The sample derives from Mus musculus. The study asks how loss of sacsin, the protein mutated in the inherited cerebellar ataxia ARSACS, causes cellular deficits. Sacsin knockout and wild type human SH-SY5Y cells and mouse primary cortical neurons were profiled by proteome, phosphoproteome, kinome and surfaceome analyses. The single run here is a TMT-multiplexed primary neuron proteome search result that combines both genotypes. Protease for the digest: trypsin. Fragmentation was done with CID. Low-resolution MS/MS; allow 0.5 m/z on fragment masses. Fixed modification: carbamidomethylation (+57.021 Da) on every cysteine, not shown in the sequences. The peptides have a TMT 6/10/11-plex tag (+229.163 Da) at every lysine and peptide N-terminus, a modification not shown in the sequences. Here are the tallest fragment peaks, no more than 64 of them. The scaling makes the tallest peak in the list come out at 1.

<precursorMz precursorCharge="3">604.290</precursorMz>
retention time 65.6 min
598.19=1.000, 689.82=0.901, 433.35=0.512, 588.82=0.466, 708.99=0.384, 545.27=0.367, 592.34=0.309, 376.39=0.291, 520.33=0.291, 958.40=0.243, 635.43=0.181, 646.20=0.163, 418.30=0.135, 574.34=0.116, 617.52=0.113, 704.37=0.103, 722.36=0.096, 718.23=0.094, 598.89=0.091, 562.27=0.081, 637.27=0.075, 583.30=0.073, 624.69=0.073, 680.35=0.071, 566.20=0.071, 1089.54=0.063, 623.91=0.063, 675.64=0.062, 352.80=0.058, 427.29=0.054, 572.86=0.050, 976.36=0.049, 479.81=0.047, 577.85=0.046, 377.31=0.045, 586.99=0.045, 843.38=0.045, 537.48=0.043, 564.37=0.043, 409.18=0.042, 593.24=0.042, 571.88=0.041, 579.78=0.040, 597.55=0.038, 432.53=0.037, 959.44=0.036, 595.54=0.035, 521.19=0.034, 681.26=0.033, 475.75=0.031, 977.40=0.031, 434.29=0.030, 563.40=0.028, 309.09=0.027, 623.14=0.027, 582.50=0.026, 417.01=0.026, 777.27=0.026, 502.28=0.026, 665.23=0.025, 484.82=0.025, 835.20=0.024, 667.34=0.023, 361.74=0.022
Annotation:
| m/z | ion |
|---|---|
| 598.19 | p-H2O 3+ |
| 689.82 | b10 2+ |
| 433.35 | y2 |
| 588.82 | b8 2+ |
| 545.27 | b7 2+ |
| 376.39 | y1 |
| 520.33 | y3 |
| 958.40 | b6 |
| 635.43 | y4 |
| 646.20 | b9 2+ |
| 418.30 | y6-H2O 2+ |
| 704.37 | y5-H2O |
| 722.36 | y5 |
| 718.23 | b11 2+ |
| 680.35 | b4 |
| 1089.54 | b7 |
| 427.29 | y6 2+ |
| 479.81 | b6 2+ |
| 377.31 | y1 isotope |
| 843.38 | b5 |
| 959.44 | b6 isotope |
| 521.19 | y3 isotope |
| 681.26 | b4 isotope |
| 434.29 | y2 isotope |
| 502.28 | y3-H2O |
| 484.82 | y7 2+ |
| 361.74 | y5 2+ |
Sequence: YEASYDMSDSGK
Estimated confidence: 0.99
Modifications: only the fixed ones | Chemical formula: C72[13C]8H121N15[15N]2O28S | Matched intensity: 69% | Bonds covered: 8 of 11 | Order not fixed by the main ion series: Y1-S4